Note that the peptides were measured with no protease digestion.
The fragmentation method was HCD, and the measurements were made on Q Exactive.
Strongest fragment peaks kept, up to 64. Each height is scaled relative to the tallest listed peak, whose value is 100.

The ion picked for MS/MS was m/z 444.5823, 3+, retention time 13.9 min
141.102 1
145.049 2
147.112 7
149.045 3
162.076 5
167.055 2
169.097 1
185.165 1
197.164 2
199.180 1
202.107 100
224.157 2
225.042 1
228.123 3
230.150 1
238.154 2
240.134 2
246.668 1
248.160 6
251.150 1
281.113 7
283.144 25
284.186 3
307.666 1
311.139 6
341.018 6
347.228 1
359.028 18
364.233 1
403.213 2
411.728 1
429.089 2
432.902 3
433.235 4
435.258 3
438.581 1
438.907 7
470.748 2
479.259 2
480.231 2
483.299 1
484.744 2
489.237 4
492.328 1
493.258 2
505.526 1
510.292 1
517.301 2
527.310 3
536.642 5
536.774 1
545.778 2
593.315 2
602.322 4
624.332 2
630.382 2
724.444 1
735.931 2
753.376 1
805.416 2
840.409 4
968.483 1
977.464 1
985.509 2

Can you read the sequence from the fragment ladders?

A neutral mass of 1330.725 Da follows from the precursor at m/z 444.5823 with charge 3+.

y series read C-terminus first; origin at water plus a proton (19.018):
y1 147.112: +128.094 = K
y2 248.160: +101.048 = T
y3 347.228: +99.068 = V
y4 510.292: +163.064 = Y
y5 624.332: +114.040 = N
y6 753.376: +129.044 = E
y7 840.409: +87.033 = S
y8 977.464: +137.055 = H
Whole peptide (MH+) minus the last y ion: 354.27 = an unresolved gap

b series, read from the N-terminus, beginning at a proton (1.007):
b(n) 492.328: +491.321 = an unresolved gap
b(n) 985.509: +493.181 = an unresolved gap
Between the last b ion and the whole peptide (MH+ - H2O): 328.21 = an unresolved gap

Partial sequence: <354.27>HSENYVTK.

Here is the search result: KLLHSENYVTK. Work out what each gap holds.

The gap of 354.27 is KLL, calculated 354.263.
The whole peptide comes to 1330.725 Da, against 1330.725 measured.

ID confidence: almost certain, 99%
Annotation:
- 147.112: y1
- 248.160: y2
- 347.228: y3
- 510.292: y4
- 624.332: y5
- 753.376: y6
- 840.409: y7
- 977.464: y8
- 489.237: y8(2+)
- 545.778: y9(2+)
- 602.322: y10(2+)
- 492.328: b4
- 246.668: b4(2+)
- 411.728: b7(2+)
- 985.509: b8
- 493.258: b8(2+)
- 593.315: b10(2+)
- 230.150: y2-18
- 480.231: y8-18(2+)
- 536.774: y9-18(2+)
- 238.154: b4-17(2+)
- 805.416: b7-17
- 403.213: b7-17(2+)
- 968.483: b8-17
- 484.744: b8-17(2+)
- 438.581: precursor-18(3+)
- 438.907: precursor-17(3+)
- 364.233: internal LLH